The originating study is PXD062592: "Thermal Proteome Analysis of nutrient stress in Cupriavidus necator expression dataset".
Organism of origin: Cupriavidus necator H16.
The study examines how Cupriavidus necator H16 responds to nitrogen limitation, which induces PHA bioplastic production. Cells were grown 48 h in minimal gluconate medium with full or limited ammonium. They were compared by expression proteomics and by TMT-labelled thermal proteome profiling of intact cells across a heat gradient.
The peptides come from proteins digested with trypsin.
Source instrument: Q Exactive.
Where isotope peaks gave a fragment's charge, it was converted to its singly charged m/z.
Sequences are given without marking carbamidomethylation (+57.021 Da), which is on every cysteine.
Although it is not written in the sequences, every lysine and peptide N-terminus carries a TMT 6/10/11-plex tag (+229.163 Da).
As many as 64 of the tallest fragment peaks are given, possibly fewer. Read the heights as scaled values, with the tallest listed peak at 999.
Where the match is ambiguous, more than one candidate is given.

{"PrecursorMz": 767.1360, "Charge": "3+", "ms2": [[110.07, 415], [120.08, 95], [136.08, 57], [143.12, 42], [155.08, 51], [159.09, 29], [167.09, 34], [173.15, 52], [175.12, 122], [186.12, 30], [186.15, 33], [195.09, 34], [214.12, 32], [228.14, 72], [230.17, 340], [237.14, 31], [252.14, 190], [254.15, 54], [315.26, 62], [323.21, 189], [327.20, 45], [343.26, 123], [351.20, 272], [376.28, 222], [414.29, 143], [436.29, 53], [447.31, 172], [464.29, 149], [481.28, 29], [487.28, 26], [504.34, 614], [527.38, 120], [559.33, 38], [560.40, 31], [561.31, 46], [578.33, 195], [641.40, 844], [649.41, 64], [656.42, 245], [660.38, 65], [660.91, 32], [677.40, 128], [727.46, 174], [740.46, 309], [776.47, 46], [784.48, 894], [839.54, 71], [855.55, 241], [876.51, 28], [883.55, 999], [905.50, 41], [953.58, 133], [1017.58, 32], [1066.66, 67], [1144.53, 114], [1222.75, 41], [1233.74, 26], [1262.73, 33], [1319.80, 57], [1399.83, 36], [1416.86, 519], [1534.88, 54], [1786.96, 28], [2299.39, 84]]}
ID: LALEAGVPPGVLNVVHGAK
Estimated probability: 99%
Also possible: none close
Modifications: only the fixed ones; Chemical formula: C100[13C]8H181N25[15N]2O27; Theoretical neutral mass: 2298.3829 Da; Precursor mass error: +1.4 ppm; Matched intensity: 85%; Order taken from the database: G10-V11
Peak assignments:
imm H: 110.07
internal PG: 155.08
internal HG-CO: 167.09
internal NV-CO: 186.12
internal HG: 195.09
internal NV: 214.12
internal LN: 228.14
cleaved tag: 230.17
internal VH: 237.14
internal PPG: 252.14
internal GVP: 254.15
a1: 315.26
internal VLN: 327.20
b1: 343.26
internal GVPP: 351.20
y1: 376.28
b2: 414.29
y2: 447.31
internal PPGVL: 464.29
internal PGVLN: 481.28
y3: 504.34
b3: 527.38
internal PPGVLN: 578.33
y4: 641.40
b4: 656.42
b5: 727.46
y5: 740.46
b6: 784.48
y6: 839.54
a7: 855.55
b7: 883.55
y7: 953.58
y8: 1066.66
y10: 1222.75
b11: 1233.74
y11: 1319.80
y12-NH3: 1399.83
y12: 1416.86
precursor: 2299.39